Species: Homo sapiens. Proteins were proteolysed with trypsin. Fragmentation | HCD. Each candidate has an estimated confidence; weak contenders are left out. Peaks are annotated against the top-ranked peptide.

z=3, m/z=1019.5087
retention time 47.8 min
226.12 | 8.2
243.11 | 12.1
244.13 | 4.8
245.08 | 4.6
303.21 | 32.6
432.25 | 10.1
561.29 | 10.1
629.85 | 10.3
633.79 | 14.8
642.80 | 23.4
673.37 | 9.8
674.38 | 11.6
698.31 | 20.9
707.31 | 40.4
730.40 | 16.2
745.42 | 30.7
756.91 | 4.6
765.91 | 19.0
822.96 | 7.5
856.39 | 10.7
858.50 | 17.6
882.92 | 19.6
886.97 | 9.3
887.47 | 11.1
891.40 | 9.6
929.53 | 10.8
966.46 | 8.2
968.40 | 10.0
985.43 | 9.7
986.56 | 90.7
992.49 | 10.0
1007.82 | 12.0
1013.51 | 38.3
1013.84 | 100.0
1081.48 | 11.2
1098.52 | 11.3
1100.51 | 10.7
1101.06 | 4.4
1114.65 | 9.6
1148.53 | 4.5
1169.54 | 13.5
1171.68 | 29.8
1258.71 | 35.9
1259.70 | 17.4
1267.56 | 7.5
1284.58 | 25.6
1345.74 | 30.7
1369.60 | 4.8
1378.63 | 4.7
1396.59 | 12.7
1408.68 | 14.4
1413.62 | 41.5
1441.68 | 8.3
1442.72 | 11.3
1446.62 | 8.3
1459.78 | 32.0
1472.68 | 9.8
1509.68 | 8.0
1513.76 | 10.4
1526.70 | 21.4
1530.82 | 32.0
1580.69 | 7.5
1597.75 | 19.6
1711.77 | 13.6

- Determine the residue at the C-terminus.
  Arginine, R.

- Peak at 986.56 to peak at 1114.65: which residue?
  Taking the difference yields 128.09, in agreement with lysine (K), residue mass 128.09.

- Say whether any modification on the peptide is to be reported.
  No modifications to list.

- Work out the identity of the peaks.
  1013.84 is parent-NH3+++, 986.56 is y9, 1413.62 is b12, 707.31 is b12++, 1013.51 is parent-H2O+++, 1258.71 is y12, 303.21 is y2, 1530.82 is y15, 1459.78 is y14, 1345.74 is y13, 745.42 is y6, 1171.68 is y11, 1284.58 is b11, 642.80 is b11++, 1526.70 is b13, 698.31 is b12-H2O++, 1597.75 is b14, 765.91 is y15++, 858.50 is y7, 730.40 is y14++, 633.79 is b11-H2O++, 1711.77 is b15, 1169.54 is b10, 1396.59 is b12-NH3, 674.38 is y5, 1098.52 is b9, 1081.48 is b9-NH3, 887.47 is y17++ isotope, 929.53 is y8, 856.39 is b7, 629.85 is y12++, 561.29 is y4, 432.25 is y3, 968.40 is b8-NH3, 673.37 is y13++, 985.43 is b8, 1114.65 is y10, 891.40 is b16-NH3++, 886.97 is y17++, 1441.68 is b27++, 1509.68 is b13-NH3, 1267.56 is b11-NH3, 1580.69 is b14-NH3, 245.08 is int. DE, 756.91 is y15-H2O++, 1101.06 is y21++

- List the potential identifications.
  QAQQERDELADEIANSSGKGALALEEKR
Match probability: 0.99

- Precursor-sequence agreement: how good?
  A theoretical m/z of 1019.5130 puts the error at -4.2 ppm.

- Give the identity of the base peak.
  The peak at m/z 1013.84 belongs to parent-NH3+++, i.e. the whole peptide after loss of ammonia.

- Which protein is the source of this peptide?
  Myosin-9 (MYH9, P35579), residues 1698 to 1725.

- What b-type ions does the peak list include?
  b7, b8, b9, b10, b11, b12, b13, b14, b15 and b27.